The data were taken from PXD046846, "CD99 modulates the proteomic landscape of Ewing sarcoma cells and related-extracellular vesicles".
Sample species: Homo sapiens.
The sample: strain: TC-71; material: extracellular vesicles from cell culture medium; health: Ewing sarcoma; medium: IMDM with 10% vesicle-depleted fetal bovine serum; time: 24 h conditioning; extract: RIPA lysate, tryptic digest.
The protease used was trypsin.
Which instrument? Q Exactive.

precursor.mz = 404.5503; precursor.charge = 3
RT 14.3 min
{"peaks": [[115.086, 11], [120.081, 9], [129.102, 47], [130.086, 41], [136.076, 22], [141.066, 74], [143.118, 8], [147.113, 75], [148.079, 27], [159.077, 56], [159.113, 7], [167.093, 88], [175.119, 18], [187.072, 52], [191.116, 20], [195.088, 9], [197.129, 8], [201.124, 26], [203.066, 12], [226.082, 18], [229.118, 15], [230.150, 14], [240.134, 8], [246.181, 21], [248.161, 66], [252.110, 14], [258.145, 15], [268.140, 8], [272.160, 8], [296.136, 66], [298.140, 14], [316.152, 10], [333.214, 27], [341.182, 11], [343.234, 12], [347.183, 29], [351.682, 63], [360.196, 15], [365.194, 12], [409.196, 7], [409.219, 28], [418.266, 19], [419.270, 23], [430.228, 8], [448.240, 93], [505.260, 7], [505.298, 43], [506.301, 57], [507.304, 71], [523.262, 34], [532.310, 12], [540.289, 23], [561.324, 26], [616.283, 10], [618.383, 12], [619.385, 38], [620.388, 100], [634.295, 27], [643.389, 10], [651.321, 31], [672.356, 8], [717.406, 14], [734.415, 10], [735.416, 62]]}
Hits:
* H[+57.0215]TLNQIDSVK (confidence 0.55)
* [+57.0215]-HTLNQIDSVK (confidence 0.35)
Peaks accounted for (first sequence): {"y1-H2O+": 129.102, "y1-NH3+": 130.086, "y1+": 147.113, "a1+": 167.093, "y2+": 246.181, "a2+": 268.140, "y5-H2O++": 272.160, "b2+": 296.136, "int. IDS-H2O": 298.140, "int. IDS": 316.152, "y3+": 333.214, "b3+": 409.219, "y4-H2O+": 430.228, "y4+": 448.240, "b4+": 523.262, "y5+": 561.324, "b5-NH3+": 634.295, "b5+": 651.321, "y6-NH3+": 672.356}